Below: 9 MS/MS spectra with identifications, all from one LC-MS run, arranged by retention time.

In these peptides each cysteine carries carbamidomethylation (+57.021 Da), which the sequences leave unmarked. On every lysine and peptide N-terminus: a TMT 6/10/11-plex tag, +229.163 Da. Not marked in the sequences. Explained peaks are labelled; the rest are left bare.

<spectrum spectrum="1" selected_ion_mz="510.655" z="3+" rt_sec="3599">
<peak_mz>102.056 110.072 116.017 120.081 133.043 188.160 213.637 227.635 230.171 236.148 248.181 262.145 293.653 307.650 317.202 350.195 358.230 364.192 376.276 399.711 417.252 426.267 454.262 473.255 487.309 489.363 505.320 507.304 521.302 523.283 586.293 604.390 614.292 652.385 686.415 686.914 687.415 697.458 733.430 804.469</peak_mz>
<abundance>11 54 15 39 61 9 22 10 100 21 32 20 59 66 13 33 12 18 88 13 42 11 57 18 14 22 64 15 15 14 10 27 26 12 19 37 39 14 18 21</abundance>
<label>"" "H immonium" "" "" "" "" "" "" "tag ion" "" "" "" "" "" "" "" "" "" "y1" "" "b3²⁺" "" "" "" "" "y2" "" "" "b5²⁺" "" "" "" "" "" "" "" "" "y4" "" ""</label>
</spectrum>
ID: MKDAHLK (95%)
Organism: Bos taurus
Precursor neutral mass: 1528.943 Da
Further peaks fit a co-eluting peptide: SHCIAEVEK, charge 3, m/z 510.95; its peaks: 454.262 is b2; 505.320 is y2; 604.390 is y3; 614.292 is b3; 733.430 is y4; 804.469 is y5

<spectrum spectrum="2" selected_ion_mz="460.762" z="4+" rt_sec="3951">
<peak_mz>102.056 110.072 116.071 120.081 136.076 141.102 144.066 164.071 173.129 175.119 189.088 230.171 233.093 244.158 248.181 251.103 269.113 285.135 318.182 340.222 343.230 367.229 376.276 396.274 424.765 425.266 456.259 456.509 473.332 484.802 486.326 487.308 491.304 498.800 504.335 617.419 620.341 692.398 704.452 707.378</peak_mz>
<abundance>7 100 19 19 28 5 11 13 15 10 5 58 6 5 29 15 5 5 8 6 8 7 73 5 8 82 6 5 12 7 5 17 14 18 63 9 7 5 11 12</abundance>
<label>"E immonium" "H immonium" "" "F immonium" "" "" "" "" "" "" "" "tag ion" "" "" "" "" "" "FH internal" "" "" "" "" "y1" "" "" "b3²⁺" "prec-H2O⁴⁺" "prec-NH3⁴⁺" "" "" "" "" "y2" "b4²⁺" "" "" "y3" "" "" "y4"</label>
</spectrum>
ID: KFDFHSEDK (99%)
Organism: Bos taurus
Precursor neutral mass: 1839.019 Da

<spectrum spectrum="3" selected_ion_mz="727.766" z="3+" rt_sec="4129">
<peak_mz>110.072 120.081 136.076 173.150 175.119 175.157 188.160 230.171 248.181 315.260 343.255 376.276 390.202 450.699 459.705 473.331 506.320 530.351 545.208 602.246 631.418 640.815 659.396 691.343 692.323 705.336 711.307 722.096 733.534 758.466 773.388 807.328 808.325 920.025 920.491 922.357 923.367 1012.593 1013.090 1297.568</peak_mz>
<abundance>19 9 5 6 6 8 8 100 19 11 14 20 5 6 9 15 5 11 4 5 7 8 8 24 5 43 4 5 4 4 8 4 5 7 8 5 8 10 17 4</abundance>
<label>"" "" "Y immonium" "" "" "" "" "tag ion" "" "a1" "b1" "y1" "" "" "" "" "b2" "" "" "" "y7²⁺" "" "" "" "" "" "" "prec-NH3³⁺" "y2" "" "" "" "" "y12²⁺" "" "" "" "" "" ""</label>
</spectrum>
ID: IYGNQDTSVQLKK (90%)
Organism: Bos taurus
Precursor neutral mass: 2180.276 Da

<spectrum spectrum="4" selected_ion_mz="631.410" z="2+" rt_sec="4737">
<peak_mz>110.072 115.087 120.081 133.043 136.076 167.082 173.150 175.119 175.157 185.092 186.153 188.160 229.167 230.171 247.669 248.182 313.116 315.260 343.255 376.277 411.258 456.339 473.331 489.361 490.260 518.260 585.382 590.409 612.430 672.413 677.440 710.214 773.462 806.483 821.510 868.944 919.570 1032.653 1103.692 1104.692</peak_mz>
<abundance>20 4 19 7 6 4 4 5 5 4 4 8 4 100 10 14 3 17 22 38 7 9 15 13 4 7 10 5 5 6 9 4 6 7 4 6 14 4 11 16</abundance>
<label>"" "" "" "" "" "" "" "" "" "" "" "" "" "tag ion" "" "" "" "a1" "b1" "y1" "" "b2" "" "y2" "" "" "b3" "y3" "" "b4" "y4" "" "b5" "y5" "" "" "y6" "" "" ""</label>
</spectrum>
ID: ILESTLK (99%)
Precursor neutral mass: 1260.805 Da

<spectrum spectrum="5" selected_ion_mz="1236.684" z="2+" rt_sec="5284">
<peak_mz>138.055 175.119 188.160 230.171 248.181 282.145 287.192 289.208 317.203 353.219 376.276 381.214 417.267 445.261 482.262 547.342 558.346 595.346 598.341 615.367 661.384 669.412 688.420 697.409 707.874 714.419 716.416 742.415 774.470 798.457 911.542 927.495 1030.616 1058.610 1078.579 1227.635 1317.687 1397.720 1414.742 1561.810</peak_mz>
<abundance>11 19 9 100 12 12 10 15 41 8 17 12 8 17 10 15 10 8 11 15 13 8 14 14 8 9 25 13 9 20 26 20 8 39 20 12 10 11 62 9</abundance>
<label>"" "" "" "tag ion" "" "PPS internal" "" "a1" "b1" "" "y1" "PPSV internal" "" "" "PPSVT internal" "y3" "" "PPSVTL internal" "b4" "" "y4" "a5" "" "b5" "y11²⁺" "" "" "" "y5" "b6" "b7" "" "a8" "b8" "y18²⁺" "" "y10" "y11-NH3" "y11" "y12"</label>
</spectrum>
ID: SPPSVTLFPPSTEELNGNK (90%)
Precursor neutral mass: 2471.353 Da
Further peaks fit a co-eluting peptide: GGTLGTPQTGSENDALYEYLR, charge 2, m/z 1236.12; its peaks: 175.119 is y1; 445.261 is b3; 558.346 is b4; 615.367 is b5; 716.416 is b6; 927.495 is y7

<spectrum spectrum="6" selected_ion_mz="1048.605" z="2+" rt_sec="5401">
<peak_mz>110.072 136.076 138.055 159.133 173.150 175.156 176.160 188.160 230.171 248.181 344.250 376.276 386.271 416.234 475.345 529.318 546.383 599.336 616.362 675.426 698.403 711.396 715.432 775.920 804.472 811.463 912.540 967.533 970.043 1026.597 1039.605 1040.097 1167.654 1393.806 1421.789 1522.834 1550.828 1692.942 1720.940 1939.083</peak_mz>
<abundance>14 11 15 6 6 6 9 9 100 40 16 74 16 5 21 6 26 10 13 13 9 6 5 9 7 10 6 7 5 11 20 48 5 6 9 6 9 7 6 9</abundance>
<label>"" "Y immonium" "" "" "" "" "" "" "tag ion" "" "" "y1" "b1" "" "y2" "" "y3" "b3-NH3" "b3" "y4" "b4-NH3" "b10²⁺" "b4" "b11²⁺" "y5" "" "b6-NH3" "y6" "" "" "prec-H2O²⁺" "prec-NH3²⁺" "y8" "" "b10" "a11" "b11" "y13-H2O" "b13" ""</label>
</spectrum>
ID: RTEVLTSLYEEAVK (99%)
Organism: Bos taurus
Precursor neutral mass: 2095.195 Da

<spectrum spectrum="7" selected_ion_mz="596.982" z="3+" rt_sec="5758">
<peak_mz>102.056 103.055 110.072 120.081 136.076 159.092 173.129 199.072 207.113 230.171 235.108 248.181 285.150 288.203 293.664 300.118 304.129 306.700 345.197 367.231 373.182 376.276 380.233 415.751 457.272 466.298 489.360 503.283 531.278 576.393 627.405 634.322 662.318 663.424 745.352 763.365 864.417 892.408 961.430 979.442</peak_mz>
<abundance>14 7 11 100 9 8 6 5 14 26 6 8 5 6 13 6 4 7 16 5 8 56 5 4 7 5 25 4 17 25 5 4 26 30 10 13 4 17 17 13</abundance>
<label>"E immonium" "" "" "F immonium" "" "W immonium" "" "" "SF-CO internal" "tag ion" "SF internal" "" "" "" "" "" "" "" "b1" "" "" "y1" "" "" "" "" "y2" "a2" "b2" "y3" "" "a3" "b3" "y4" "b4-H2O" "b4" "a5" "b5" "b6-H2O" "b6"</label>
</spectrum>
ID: DWMTESFSSLK (99%)
Organism: Bos taurus
Precursor neutral mass: 1787.924 Da

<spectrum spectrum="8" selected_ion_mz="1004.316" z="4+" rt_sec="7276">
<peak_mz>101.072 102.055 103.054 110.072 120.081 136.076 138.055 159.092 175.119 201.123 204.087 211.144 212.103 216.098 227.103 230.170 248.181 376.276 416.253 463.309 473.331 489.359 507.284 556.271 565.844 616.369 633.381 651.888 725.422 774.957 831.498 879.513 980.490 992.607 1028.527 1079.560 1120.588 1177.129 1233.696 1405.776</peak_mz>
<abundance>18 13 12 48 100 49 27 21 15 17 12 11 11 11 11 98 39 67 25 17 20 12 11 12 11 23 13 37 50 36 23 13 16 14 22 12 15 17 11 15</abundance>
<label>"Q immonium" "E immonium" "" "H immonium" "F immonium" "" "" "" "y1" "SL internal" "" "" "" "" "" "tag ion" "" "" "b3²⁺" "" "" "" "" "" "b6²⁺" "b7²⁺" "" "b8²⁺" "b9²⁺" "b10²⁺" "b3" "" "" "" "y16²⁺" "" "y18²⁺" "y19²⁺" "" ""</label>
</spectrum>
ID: EKDVSLTAFVLIALHEAKDICEAQVNSLGR (90%)
Precursor neutral mass: 4013.235 Da

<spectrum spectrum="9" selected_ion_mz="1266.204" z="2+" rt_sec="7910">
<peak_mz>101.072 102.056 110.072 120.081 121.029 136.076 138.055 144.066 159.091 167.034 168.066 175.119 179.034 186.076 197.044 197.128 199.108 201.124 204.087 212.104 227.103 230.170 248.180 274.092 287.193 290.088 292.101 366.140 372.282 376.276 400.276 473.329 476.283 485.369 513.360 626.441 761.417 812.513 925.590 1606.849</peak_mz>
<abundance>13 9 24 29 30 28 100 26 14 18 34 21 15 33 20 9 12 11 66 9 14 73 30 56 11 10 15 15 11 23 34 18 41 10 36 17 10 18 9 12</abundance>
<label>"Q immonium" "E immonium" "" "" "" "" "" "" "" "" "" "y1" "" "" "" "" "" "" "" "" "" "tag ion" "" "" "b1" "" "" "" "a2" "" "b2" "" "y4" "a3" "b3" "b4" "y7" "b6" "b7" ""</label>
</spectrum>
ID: GLLIGEIMSAVLSQEGIDSLTR (90%)
Organism: Bos taurus
Precursor neutral mass: 2530.393 Da

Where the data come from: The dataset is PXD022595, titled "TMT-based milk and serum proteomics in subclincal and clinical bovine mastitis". This one is from Bos taurus. Naturally occurring bovine mastitis was studied by quantifying milk and serum proteome changes in healthy cows, cows with subclinical mastitis and cows with clinical mastitis. Samples from individual cows were TMT sixplex labelled together with a pooled internal standard and analysed by shotgun LC-MS/MS; these runs are the serum sets. Recorded for this sample: material: serum. Protease for the digest: trypsin. Instrument | Q Exactive.